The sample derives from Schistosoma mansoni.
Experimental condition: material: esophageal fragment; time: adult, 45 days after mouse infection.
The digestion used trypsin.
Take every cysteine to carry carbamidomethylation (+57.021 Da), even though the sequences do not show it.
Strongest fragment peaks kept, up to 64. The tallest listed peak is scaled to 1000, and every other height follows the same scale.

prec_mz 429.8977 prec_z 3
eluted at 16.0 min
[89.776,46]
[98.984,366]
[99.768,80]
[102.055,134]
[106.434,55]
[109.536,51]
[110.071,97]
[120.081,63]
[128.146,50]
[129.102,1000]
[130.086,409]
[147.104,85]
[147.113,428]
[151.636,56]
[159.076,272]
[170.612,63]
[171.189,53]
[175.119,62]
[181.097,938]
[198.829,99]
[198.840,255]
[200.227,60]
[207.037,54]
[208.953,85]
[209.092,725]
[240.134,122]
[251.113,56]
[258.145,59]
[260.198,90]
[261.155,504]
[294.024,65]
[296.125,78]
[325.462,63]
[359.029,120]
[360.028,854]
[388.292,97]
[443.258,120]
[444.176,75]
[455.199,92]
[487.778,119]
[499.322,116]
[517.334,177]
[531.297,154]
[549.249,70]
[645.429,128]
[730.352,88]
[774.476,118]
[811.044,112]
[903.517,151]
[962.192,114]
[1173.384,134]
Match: EPSAEEKEKLK, 99%
PTMs: none | Elemental formula: C55H94N14O21 | Theoretical neutral mass: 1286.6718 Da | Share of listed intensity explained: 43% | Cleavages seen: 9 of 10 | Neutral mass: 1286.671 Da | Residues whose order the peaks leave open: E1-P2
Peaks accounted for: y1+ +K 147.11, y2+ +L 260.20, y3+ +K 388.29, y4+ +E 517.33, y5+ +K 645.43, y6+ +E 774.48, y7+ +E 903.52, y8++ +A 487.78, y9++ +S 531.30, y1-H2O+ 129.10, y1-NH3+ 130.09, y4-H2O+ 499.32, y7-H2O++ 443.26, b2-H2O+ 209.09, b3-H2O+ 296.13, a1+ 102.06